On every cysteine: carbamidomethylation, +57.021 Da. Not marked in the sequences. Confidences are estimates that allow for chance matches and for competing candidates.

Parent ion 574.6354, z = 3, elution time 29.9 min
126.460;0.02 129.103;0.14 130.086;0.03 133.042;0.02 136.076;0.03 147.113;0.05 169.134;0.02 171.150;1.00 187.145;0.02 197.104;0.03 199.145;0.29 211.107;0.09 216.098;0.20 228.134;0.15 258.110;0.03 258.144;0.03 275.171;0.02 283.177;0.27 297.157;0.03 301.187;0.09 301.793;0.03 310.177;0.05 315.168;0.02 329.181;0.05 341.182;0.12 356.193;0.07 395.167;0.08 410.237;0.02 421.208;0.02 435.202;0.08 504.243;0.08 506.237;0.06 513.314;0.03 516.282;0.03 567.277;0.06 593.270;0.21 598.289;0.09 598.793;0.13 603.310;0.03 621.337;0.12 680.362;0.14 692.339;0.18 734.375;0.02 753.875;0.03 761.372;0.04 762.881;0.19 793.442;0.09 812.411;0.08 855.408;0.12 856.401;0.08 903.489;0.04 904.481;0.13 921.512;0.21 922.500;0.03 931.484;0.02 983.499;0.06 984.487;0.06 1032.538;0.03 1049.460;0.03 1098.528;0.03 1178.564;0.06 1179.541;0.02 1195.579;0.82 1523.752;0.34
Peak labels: y1 +K (147.113), y2 +Q (275.171), y3 +C (435.202), y4 +A (506.237), y5 +S (593.270), y6 +V (692.339), y7 +Y (855.408), y8 +K (983.499), y9 +D (1098.528), y10 +P (1195.579), y10 2+ (598.289), y14 (1523.752), b2 +VV (199.145), y1-H2O (129.103), y1-NH3 (130.086), y2-NH3 (258.144), a2 (171.150), GGT internal (216.098), VGGT internal (315.168), GGTI internal (329.181), PDK internal (341.182), YVSA internal (421.208), PDKY internal (504.243), PDKYV internal (603.310), Imm-C(cam) (133.042), Imm-Y (136.076)
First choice: VVGGTIPDKYVSACQK (prob. 99%)
Molecular formula: C75H124N20O24S | Calculated monoisotopic mass: 1720.8818 Da | Precursor mass error: +1.5 ppm | Cleavages seen: 11 of 15 | Source protein: Elongation factor G, mitochondrial (MEF1, A0A8S9A0X7) | Protein positions: 627-642 | Neutral mass: 1720.884 Da | Order not fixed by the main ion series: G3-I6
Probably co-isolated: VQQILQEYK, 2+, precursor 574.82. Ions: b2 (228.134), y2 (310.177), b3 (356.193), y4 (567.277), y5 (680.362), y6 (793.442)

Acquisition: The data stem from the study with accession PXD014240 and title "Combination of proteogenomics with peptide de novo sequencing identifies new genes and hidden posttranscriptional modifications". The sample comes from Sordaria macrospora. Recorded for this sample: strain: R19027 (wild type); genotype: wild type; genome: PRJNA391581; material: mycelium; time: 7 days; medium: BMM liquid medium; method: trypsin digestion, pH 8. The digestion used trypsin.